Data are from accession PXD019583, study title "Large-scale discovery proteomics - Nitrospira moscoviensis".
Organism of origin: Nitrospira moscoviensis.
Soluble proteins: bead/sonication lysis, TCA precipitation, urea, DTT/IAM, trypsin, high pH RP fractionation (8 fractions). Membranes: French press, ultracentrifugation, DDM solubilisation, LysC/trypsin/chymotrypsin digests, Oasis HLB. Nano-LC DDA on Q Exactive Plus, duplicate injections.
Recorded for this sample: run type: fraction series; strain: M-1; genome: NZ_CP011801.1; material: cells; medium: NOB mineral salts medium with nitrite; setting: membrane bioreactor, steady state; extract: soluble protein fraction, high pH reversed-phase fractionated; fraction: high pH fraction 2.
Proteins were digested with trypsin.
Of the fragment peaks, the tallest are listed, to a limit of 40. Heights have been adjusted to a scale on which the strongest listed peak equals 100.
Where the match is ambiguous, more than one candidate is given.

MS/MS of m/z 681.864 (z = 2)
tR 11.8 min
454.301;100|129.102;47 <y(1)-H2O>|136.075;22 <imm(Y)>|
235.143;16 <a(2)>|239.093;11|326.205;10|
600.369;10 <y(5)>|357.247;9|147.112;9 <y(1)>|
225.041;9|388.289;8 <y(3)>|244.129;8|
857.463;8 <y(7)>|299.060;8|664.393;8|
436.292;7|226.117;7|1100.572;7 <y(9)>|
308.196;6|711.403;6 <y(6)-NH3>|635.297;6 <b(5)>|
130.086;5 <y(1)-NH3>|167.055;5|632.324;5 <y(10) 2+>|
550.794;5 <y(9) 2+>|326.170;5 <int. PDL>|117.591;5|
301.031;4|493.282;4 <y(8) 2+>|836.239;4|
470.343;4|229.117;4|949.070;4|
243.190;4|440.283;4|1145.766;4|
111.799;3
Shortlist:
1. VYDKEQPDLKK - 0.99
Modified residues: none
Matched intensity: 42%
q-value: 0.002
Organism: Nitrospira moscoviensis
Stretches of unproven order: P7-D8, L9-K10